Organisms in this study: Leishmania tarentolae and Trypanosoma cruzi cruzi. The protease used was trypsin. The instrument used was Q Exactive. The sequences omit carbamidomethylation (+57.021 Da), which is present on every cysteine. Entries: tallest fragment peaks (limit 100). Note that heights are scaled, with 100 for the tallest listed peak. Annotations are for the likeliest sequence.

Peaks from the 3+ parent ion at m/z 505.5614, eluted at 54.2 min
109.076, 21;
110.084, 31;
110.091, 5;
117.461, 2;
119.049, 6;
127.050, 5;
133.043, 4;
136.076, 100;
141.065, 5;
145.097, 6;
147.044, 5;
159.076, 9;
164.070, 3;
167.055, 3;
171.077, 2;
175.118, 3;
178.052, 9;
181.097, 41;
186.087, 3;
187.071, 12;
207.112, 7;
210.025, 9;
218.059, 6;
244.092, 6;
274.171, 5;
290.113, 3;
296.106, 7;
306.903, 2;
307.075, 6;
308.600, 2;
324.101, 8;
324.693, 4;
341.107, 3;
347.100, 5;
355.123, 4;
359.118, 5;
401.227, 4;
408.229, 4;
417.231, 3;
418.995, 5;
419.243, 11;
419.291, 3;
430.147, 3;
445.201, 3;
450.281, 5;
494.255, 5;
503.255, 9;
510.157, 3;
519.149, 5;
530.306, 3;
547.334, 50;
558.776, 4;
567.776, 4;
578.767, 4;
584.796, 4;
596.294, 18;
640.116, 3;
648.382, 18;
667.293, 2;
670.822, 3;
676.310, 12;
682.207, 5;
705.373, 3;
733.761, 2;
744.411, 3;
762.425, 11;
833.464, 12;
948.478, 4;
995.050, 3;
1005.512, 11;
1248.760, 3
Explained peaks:
450.281  y_3 +FRK
547.334  y_4 +P
274.171  y_4²⁺
648.382  y_5 +T
324.693  y_5²⁺
762.425  y_6 +N
833.464  y_7 +A
417.231  y_7²⁺
948.478  y_8 +D
1005.512  y_9 +G
503.255  y_9²⁺
567.776  y_10²⁺ +E
596.294  y_11²⁺ +G
676.310  y_12²⁺ +C
324.101  b_2 +YC
510.157  b_4 +GE
682.207  b_6 +GD
530.306  y_4-NH3
744.411  y_6-H2O
408.229  y_7-H2O²⁺
494.255  y_9-H2O²⁺
558.776  y_10-H2O²⁺
667.293  y_12-H2O²⁺
296.106  a_2
159.076  internal GE-CO
186.087  internal AN
187.071  internal GE
218.059  internal CG
244.092  internal GEG
347.100  internal CGE
359.118  internal GEGD
401.227  internal PFR
133.043  C(cam) immonium
136.076  Y immonium
Assignment: YCGEGDANTPFRK
P(correct): 0.99
Formula: C64H95N19O22S; Theoretical neutral mass: 1513.6620 Da; Matched intensity: 61%; Bond coverage: 10 of 12